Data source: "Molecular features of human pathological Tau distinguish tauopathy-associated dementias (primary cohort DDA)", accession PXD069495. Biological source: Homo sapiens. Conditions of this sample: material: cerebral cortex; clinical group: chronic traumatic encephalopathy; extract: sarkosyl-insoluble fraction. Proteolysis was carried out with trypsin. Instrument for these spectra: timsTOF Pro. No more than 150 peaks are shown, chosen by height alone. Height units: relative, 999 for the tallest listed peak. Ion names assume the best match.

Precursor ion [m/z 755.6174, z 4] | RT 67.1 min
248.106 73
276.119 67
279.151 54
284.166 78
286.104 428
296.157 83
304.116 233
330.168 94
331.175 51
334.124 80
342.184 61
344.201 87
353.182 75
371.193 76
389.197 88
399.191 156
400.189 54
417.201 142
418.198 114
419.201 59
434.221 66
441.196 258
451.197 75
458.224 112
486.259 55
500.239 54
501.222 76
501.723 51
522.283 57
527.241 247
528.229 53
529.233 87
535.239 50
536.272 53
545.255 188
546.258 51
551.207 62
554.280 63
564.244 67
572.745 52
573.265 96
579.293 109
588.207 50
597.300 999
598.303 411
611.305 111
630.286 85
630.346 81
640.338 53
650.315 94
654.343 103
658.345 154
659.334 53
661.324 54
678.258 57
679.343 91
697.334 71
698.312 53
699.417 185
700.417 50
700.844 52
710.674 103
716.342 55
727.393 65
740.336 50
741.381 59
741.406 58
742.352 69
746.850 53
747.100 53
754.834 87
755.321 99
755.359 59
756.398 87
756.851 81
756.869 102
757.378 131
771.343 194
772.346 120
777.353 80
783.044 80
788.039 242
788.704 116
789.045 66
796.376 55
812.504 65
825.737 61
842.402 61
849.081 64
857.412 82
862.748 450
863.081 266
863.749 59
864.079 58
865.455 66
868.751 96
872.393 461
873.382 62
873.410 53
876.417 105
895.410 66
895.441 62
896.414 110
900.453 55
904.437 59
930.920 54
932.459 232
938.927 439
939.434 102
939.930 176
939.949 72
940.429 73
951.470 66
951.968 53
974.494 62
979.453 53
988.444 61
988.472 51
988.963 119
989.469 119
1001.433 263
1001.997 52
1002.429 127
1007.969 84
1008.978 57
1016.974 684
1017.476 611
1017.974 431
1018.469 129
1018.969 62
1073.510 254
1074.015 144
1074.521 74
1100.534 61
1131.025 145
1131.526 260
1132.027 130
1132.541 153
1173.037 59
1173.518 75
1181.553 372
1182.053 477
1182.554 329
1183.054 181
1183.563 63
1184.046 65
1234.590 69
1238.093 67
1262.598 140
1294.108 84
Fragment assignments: 276.119 a3, 284.166 y2, 286.104 b3-H2O, 304.116 b3, 330.168 int(DTL), 399.191 b4-H2O, 417.201 b4, 451.197 int(PSEH), 458.224 int(DTLQ), 500.239 y4, 501.222 y8^2, 501.723 y8^2+i, 527.241 b5-H2O, 528.229 b5-NH3, 545.255 b5, 546.258 b5+i, 579.293 y5-H2O, 597.300 y5, 598.303 y5+i, 630.346 a6, 640.338 b6-H2O, 658.345 b6, 741.381 b7-H2O, 742.352 b7-NH3, 771.343 y6, 772.346 y6+i, 788.039 y21^3, 825.737 y22^3, 872.393 y7, 895.410 y15^2, 938.927 y16^2, 939.434 y16^2+i, 939.930 y16^2+2i, 940.429 y16^2+3i, 951.470 b18-H2O^2, 951.968 b18-H2O^2+i, 979.453 y17-H2O^2, 988.472 y17^2, 1001.433 y8, 1002.429 y8+i, 1007.969 y18-H2O^2, 1016.974 y18^2, 1017.476 y18^2+i, 1017.974 y18^2+2i, 1018.469 y18^2+3i, 1073.510 y19^2, 1074.015 y19^2+i, 1074.521 y19^2+2i, 1131.025 y20^2, 1131.526 y20^2+i, 1132.027 y20^2+2i, 1173.037 y21-NH3^2, 1181.553 y21^2, 1182.053 y21^2+i, 1182.554 y21^2+2i, 1183.054 y21^2+3i, 1238.093 y22^2
Match: SDTLQITDLGVSGAREEFVETC[+71.0371]PSEHK
Confidence: confident, 99%
Elemental formula: C127H203N35O48S
Bond coverage: 16 of 26
Protein: Microtubule-associated protein 2 (MAP2, P11137)
Measured neutral mass: 3018.440 Da
Order taken from the database: S1-T3, G13-V19, S24-E25, H26-K27